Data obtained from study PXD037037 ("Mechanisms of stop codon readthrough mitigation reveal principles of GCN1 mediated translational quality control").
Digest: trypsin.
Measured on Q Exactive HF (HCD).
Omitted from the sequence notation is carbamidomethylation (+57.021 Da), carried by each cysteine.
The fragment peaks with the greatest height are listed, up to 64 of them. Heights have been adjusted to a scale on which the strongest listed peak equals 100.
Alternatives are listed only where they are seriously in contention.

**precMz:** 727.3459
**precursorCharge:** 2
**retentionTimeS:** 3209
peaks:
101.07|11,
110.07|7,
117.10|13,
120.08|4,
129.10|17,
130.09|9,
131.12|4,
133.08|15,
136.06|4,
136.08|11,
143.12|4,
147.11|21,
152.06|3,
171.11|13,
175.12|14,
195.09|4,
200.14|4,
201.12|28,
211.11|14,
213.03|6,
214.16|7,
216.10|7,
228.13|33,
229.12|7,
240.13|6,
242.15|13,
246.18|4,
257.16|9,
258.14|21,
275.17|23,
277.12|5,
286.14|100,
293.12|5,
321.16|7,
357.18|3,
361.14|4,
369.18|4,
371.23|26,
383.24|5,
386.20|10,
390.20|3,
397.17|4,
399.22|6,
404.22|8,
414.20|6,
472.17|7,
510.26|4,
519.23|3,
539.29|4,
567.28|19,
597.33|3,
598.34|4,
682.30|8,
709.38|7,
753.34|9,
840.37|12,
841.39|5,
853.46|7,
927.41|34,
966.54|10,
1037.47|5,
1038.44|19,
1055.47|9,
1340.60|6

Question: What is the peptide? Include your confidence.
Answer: IGDIQSSADYEQK [high]

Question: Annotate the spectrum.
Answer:
b3	286.14
y8	927.41
int DI-CO	201.12
a4	371.23
y2	275.17
y1	147.11
a3	258.14
y9-NH3	1038.44
y4	567.28
y1-H2O	129.10
int IQ	242.15
b2	171.11
y7	840.37
imm Q	101.07
imm Y	136.08
y3-H2O	386.20
y6	753.34
y1-NH3	130.09
y9	1055.47
y2-H2O	257.16
y3	404.22
int QS	216.10
int DI	229.12
int IQ-CO	214.16
int GDIQ	414.20
b4	399.22
y12	1340.60
int YE	293.12
b5-NH3	510.26
a2	143.12
y9-H2O^2	519.23
int DIQ	357.18

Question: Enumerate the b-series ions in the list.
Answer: b2, b3 and b4.

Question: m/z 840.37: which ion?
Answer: The peak at m/z 840.37 comes from y7, that is, the last 7 residues (SADYEQK), charge 1+.

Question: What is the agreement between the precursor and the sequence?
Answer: That is an error of +2.7 ppm, since the calculated m/z is 727.3439.

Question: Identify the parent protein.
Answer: Valine--tRNA ligase (glp-4, Q9U1Q4, Caenorhabditis elegans), residues 1004 to 1016.